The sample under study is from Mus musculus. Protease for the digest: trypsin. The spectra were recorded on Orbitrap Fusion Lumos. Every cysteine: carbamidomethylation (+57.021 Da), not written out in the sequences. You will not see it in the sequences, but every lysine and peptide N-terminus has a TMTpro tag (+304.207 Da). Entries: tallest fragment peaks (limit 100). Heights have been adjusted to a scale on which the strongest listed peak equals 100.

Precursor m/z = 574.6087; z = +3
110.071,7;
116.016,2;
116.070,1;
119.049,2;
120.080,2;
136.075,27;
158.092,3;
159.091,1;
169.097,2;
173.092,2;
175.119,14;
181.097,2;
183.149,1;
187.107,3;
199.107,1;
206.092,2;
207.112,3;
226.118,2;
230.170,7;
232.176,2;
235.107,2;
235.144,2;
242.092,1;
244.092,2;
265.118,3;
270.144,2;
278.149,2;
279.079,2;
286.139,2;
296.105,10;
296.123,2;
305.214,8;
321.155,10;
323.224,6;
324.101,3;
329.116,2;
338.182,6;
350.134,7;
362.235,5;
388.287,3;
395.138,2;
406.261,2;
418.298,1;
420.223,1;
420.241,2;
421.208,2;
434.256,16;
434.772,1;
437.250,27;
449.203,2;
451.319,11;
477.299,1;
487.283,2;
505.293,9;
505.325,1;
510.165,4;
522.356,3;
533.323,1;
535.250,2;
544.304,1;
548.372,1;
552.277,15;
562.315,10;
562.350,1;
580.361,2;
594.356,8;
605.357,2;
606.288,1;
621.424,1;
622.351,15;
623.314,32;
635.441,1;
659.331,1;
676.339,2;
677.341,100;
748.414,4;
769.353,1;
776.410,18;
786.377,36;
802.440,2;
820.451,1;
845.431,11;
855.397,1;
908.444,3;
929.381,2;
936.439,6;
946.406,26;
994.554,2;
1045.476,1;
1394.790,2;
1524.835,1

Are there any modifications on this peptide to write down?
No.

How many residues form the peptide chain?
Residues: 12.

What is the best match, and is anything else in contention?
EAGDVCYADVYR, probability 99%

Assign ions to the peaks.
136.075 imm Y | 158.092 y1-NH3 | 175.119 y1 | 207.112 internal YA-CO | 235.107 internal YA | 244.092 internal AGD | 286.139 internal ADV | 296.105 internal CY-CO | 305.214 intact tag | 321.155 y2-NH3 | 324.101 internal CY | 338.182 y2 | 350.134 internal YAD | 395.138 internal CYA | 406.261 a1 | 420.223 y3-NH3 | 434.256 b1 | 437.250 y3 | 449.203 internal YADV | 477.299 a2 | 487.283 b2-H2O | 505.293 b2 | 510.165 internal CYAD | 535.250 y4-NH3 | 544.304 b3-H2O | 552.277 y4 | 562.315 b3 | 606.288 y5-NH3 | 623.314 y5 | 659.331 b4-H2O | 677.341 b4 | 748.414 a5 | 769.353 y6-NH3 | 776.410 b5 | 786.377 y6 | 908.444 a6 | 929.381 y7-NH3 | 936.439 b6 | 946.406 y7 | 1045.476 y8

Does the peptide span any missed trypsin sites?
The peptide contains none.